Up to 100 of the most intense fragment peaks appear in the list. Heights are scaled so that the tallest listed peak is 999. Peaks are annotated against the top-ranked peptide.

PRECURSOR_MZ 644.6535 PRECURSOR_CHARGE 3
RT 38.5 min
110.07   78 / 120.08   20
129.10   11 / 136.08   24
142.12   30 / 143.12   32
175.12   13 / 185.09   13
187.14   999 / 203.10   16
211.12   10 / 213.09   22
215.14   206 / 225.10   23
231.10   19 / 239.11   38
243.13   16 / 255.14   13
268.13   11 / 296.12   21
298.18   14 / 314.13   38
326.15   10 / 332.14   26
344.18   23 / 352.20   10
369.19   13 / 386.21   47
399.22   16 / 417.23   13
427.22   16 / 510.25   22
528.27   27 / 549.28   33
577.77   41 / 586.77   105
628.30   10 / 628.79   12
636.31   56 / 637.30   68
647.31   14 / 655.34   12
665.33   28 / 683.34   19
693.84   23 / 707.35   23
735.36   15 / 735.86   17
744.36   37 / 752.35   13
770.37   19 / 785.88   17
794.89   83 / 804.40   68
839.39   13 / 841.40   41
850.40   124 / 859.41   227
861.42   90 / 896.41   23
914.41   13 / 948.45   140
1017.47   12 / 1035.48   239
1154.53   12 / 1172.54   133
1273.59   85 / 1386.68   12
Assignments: 175.12 [y1], 386.21 [y4], 549.28 [y5], 636.31 [y6], 707.35 [y7], 804.40 [y8], 861.42 [y9], 948.45 [y10], 1035.48 [y11], 1172.54 [y12], 586.77 [y12(2+)], 1273.59 [y13], 637.30 [y13(2+)], 1386.68 [y14], 693.84 [y14(2+)], 744.36 [y15(2+)], 794.89 [y16(2+)], 859.41 [y17(2+)], 215.14 [b2], 344.18 [b3], 255.14 [y2-NH3], 369.19 [y4-NH3], 1017.47 [y11-H2O], 1154.53 [y12-H2O], 577.77 [y12-H2O(2+)], 628.30 [y13-H2O(2+)], 735.36 [y15-H2O(2+)], 785.88 [y16-H2O(2+)], 850.40 [y17-H2O(2+)], 427.22 [b4-H2O], 528.27 [b5-H2O], 683.34 [b14-H2O(2+)], 187.14 [a2], 185.09 [internal-TT-H2O], 203.10 [internal-TT], 211.12 [internal-TH-CO], 213.09 [internal-ET-H2O], 225.10 [internal-HS], 231.10 [internal-ET], 239.11 [internal-TH], 243.13 [internal-IE], 314.13 [internal-ETT-H2O], 326.15 [internal-THS], 332.14 [internal-ETT], 352.20 [internal-LTH], 417.23 [internal-TTLT], 110.07 [immonium H], 136.08 [immonium Y], 735.86 [y15-H2O(2+) iso1]
Candidate: TIETTLTHSSGPASYGGPR
Confidence in the match: 99%
Modified residues: none | Molecular formula: C82H130N24O30 | Matched intensity: 90% | Cleavages seen: 15 of 18 | Termini: one end was not made by the enzyme

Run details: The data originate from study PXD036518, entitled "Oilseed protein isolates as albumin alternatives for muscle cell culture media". Digestion: trypsin. Mass spectrometer Orbitrap Exploris 480, fragmentation HCD.